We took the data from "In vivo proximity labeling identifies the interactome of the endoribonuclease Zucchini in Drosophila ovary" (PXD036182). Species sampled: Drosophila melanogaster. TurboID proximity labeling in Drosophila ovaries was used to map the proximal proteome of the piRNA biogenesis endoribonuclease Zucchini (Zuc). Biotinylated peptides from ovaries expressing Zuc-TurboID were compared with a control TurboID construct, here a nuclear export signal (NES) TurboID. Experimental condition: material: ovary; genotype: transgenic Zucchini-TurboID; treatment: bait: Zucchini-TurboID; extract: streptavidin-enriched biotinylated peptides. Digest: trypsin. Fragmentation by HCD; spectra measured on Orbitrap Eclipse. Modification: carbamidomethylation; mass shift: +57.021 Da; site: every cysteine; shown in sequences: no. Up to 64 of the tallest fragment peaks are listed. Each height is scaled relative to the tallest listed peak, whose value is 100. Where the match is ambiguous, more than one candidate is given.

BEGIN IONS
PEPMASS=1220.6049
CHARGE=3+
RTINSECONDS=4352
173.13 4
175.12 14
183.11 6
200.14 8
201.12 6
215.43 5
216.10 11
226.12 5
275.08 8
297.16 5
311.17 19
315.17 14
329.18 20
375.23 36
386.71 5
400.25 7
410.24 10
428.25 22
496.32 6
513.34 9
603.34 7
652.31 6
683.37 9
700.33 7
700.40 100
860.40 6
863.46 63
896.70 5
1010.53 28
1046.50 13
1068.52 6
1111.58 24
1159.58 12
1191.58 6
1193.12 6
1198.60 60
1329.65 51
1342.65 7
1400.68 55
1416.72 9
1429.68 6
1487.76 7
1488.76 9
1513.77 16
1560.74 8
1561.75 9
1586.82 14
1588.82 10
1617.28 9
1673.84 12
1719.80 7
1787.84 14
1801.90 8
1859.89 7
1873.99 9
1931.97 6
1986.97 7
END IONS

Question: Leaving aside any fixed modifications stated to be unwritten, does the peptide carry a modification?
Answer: No modification to report.

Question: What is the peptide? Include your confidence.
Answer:
1) LSQVLSYQNFVHAVSGAAGGCIAMSTFYPLDTVR (almost certain)

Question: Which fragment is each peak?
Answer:
173.13,a2
175.12,y1
183.11,b2-H2O
201.12,b2
216.10,SQ internal
275.08,GGC internal
297.16,SQV-H2O internal
311.17,b3-H2O
315.17,SQV internal
329.18,b3
375.23,y3
400.25,a4
410.24,b4-H2O
428.25,b4
603.34,y5
683.37,y6-NH3
700.40,y6
863.46,y7
1010.53,y8
1111.58,y9
1198.60,y10
1329.65,y11
1400.68,y12
1416.72,b12
1487.76,b13
1488.76,b13 M+1
1513.77,y13
1586.82,b14
1787.84,y16